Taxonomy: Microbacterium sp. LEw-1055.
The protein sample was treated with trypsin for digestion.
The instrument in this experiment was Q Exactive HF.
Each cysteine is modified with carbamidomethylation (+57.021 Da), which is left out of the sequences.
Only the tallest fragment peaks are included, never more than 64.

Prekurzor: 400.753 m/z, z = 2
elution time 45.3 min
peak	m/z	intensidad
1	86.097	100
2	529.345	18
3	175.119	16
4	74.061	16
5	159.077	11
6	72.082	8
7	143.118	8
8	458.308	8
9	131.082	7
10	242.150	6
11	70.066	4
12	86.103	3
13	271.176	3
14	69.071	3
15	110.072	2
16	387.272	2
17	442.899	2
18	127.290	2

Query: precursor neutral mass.
With 1.00728 as the proton mass, (m/z − 1.00728) × 2 = 799.491 Da.

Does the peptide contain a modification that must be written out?
Nope.

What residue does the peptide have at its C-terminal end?
Arginine, symbol R.

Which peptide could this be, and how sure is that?
TGIAAVIR
Certainty: confident
Other contenders: -

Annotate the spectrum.
175.119: y1 | 387.272: y3 | 458.308: y4 | 529.345: y5 | 159.077: b2 | 271.176: y2-NH3 | 74.061: a1 | 131.082: a2 | 242.150: int(GIA) | 72.082: immonium V | 86.097: immonium L/I

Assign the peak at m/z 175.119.
For m/z 175.119, the assignment is y1: the last residue (R), charge 1+.

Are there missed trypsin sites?
It has none.

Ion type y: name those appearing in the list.
y1, y3, y4 and y5.

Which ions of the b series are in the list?
b2.